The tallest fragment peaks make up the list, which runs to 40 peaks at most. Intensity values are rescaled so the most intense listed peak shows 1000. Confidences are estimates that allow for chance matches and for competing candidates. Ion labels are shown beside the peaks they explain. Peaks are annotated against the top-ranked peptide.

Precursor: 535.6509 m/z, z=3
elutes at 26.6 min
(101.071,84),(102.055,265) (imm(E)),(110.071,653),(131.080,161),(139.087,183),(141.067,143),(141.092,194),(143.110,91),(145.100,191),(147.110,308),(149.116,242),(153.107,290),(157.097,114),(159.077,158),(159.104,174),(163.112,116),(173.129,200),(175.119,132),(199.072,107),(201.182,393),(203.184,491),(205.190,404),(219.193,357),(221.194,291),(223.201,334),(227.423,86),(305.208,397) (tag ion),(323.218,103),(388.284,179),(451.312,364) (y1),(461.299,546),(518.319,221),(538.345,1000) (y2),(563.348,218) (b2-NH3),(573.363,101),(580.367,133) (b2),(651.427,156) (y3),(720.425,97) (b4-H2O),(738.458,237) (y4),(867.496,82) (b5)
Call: FK[+304.2054]GTESISK[+304.2054]
Conf.: 0.99
Mods: an iTRAQ 8-plex tag on K2 and an iTRAQ 8-plex tag on K9; Monoisotopic mass: 1603.9395 Da; Matched intensity: 29%; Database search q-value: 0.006; Organism: Capra hircus; Residues the ladder does not order: F1-K2, G3-E5

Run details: Sample origin: Capra hircus. Sample conditions: strain: Anhui white goat; material: ovary; itraq mix: prepubertal and pubertal ovaries. Digest: trypsin. MS instrument: Q Exactive HF.